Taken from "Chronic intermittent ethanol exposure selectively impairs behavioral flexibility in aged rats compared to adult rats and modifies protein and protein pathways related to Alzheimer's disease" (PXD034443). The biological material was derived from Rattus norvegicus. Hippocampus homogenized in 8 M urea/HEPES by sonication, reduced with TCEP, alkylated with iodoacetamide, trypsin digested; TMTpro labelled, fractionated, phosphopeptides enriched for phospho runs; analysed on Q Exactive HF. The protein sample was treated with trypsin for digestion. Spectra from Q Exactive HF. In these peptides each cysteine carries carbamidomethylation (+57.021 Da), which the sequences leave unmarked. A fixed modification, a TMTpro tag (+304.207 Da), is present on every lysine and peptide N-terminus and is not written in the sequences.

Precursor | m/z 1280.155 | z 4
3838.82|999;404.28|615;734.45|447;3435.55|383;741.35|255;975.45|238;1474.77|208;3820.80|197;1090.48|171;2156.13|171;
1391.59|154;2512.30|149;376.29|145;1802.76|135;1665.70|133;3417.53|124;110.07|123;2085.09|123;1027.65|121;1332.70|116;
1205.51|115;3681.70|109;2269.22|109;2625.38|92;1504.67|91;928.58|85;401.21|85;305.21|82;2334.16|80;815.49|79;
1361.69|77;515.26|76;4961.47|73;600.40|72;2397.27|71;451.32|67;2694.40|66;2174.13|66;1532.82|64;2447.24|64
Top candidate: ILNENTEENLFVVHQAIQDLSLQETSAEDTVFQEGHPWK (90%)
Mods: only the fixed ones
Molecular formula: C215[13C]14H352N54[15N]4O74
Matched intensity: 31%
Bonds covered: 12 of 38
Species: Rattus norvegicus
Measured neutral mass: 5116.591 Da
Order not shown by the fragments: I1-N9, F11-Q15, S21-D29, T30-V31, F32-H36, P37-W38
Annotated peaks: 451.32 = y1 | 734.45 = y3 | 1332.70 = y8 | 1532.82 = y10 | 1361.69 = b9 | 1474.77 = b10 | 2085.09 = b15 | 2156.13 = b16 | 2269.22 = b17 | 2397.27 = b18 | 2512.30 = b19 | 2625.38 = b20 | 2334.16 = b38²⁺ | 2694.40 = b21-H2O | 110.07 = H immonium | 305.21 = tag ion
Likely co-fragmented peptide: VPVGTGLVFDEQLNDFHCLWDDSFPENPER, 3+, precursor 1279.61. Ions: 401.21 = y3 | 515.26 = y4 | 600.40 = b3 | 741.35 = y6 | 815.49 = b6 | 928.58 = b7 | 975.45 = y8 | 1027.65 = b8 | 1090.48 = y9 | 1205.51 = y10 | 1391.59 = y11 | 1504.67 = y12